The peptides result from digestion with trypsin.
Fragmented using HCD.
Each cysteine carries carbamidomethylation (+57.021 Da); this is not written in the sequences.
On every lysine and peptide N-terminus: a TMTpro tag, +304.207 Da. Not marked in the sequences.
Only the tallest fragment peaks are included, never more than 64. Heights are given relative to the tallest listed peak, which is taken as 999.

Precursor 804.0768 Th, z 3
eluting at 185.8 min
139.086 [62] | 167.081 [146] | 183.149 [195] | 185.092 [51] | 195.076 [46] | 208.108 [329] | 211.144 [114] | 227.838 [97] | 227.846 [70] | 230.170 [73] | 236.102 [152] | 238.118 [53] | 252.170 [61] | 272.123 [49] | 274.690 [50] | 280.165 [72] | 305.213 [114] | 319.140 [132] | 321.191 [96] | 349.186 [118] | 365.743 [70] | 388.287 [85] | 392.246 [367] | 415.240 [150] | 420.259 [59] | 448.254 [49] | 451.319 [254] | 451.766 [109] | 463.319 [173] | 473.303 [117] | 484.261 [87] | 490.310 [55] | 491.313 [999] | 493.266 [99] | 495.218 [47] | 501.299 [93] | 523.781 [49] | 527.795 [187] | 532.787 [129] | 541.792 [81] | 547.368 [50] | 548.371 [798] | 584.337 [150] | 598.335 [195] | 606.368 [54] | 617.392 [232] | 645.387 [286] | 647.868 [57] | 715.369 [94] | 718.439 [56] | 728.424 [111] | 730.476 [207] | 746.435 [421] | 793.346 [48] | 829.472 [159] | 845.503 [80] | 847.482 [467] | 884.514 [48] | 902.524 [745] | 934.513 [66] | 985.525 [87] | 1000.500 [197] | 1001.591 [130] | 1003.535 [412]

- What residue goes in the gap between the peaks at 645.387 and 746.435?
  For a gap of 101.048, the match is threonine (T), with residue mass 101.048.

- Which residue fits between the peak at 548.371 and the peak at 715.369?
  Subtraction gives 166.998, which matches the residue mass of serine (S) with phosphorylation (166.998).

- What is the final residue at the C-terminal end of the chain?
  K, lysine.

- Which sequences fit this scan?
  SVPGTTSS[+79.9663]PLVGDIS[+79.9663]PK (firm)

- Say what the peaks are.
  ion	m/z
internal-PL-CO	183.149
internal-PL	211.144
internal-VGD	272.123
y2(2+)	274.690
intact tag	305.213
y3-H2O(2+)	349.186
y4-H3PO4(2+)	365.743
b1	392.246
y1	451.319
y6-H3PO4(2+)	451.766
a2	463.319
b2-H2O	473.303
b2	491.313
y7-H3PO4(2+)	501.299
y2	548.371
y9-H3PO4(2+)	606.368
y3-H3PO4	617.392
b4	645.387
y3	715.369
a5	718.439
b5-H2O	728.424
y4-H3PO4	730.476
b5	746.435
b6-H2O	829.472
y5-H3PO4	845.503
b6	847.482
y6-H3PO4	902.524
b7	934.513
y6	1000.500
y7-H3PO4	1001.591
b8-H3PO4	1003.535

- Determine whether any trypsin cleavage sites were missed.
  Missed cleavages: none.